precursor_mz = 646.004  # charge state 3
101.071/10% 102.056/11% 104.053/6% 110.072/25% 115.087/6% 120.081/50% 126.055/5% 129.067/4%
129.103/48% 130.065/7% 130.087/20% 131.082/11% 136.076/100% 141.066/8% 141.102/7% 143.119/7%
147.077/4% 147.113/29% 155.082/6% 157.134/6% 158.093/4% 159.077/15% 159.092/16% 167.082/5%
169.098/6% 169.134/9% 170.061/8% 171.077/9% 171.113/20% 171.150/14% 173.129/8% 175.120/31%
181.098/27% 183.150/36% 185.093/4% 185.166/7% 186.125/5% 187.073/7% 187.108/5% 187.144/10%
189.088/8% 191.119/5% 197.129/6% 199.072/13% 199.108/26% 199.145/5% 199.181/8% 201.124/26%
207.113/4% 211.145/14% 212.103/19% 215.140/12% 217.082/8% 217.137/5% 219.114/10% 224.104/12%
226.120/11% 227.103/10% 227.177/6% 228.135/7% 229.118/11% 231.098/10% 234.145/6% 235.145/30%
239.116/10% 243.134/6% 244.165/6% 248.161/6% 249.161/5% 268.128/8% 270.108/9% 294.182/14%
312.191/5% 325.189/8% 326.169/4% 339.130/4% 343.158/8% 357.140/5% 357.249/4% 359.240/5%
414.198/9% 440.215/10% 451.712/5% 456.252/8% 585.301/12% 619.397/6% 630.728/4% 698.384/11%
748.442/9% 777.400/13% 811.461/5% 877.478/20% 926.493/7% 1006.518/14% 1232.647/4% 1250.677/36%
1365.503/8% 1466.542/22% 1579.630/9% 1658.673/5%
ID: ESASPTIPNLDLLEAHTK (99%)
Modified residues: none | Matched intensity: 22% | Bond coverage: 9 of 17 | Source protein: Lysine-specific demethylase PHF2 (PHF2, O75151) | Organism: Homo sapiens | Precursor neutral mass: 1934.990 Da | Residues the ladder does not order: E1-S2, A3-I7, P8-L10, A15-H16
Fragment assignments: [(147.113, "y(1) +K"), (248.161, "y(2) +T"), (456.252, "y(4) +AH"), (585.301, "y(5) +E"), (698.384, "y(6) +L"), (811.461, "y(7) +L"), (926.493, "y(8) +D"), (1250.677, "y(11) +PNL"), (217.082, "b(2) +ES"), (129.103, "y(1)-H2O"), (130.087, "y(1)-NH3"), (1232.647, "y(11)-H2O"), (199.072, "b(2)-H2O"), (270.108, "b(3)-H2O"), (357.140, "b(4)-H2O"), (102.056, "a(1)"), (189.088, "a(2)"), (110.072, "imm. H")]

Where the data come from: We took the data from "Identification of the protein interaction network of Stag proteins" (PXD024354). The biological material was derived from Homo sapiens. Sample conditions: strain: HCT116 RAD21-mAID-mClover OsTIR1; material: chromatin-bound protein immunoprecipitate. The enzyme used for digestion was trypsin. For these measurements the instrument was Q Exactive. These are deconvoluted peaks, so an ion of higher charge, the precursor included, can appear at its 1+ m/z.